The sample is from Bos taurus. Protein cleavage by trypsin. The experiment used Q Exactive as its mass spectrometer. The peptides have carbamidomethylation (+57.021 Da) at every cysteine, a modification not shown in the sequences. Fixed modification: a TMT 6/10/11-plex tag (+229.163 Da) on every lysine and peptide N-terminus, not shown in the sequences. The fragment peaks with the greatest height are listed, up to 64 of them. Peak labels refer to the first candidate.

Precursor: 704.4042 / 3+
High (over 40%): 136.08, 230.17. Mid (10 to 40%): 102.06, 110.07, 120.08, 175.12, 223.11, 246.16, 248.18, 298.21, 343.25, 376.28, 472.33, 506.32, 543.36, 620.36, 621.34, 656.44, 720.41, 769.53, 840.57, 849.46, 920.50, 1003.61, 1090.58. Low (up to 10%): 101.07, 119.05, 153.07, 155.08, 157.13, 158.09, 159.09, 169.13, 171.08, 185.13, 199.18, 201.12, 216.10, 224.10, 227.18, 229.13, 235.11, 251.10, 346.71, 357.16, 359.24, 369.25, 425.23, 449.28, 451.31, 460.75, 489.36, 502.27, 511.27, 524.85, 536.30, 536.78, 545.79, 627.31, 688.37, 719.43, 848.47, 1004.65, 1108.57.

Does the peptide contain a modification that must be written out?
Yes; deamidation on N3.

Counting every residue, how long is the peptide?
It contains 17 residues.

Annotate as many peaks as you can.
imm. E at 102.06 | imm. Y at 136.08 | internal AL-CO at 157.13 | y1-NH3 at 158.09 | y1 at 175.12 | internal AL at 185.13 | internal LL-CO at 199.18 | internal SY-CO at 223.11 | internal LL at 227.18 | y2-NH3 at 229.13 | intact tag at 230.17 | internal YA at 235.11 | y2 at 246.16 | internal SY at 251.10 | internal ALL at 298.21 | b1 at 343.25 | y3 at 359.24 | internal ALLA at 369.25 | y4 at 472.33 | b2 at 506.32 | y5 at 543.36 | b3 at 621.34 | y6 at 656.44 | b4 at 720.41 | y7 at 769.53 | y8 at 840.57 | b5 at 849.46 | b6 at 920.50 | b8 at 1108.57

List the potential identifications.
LYN[+0.9840]VEATSYALLALLAR (confidence 99%)

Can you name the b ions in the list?
b1, b2, b3, b4, b5, b6 and b8.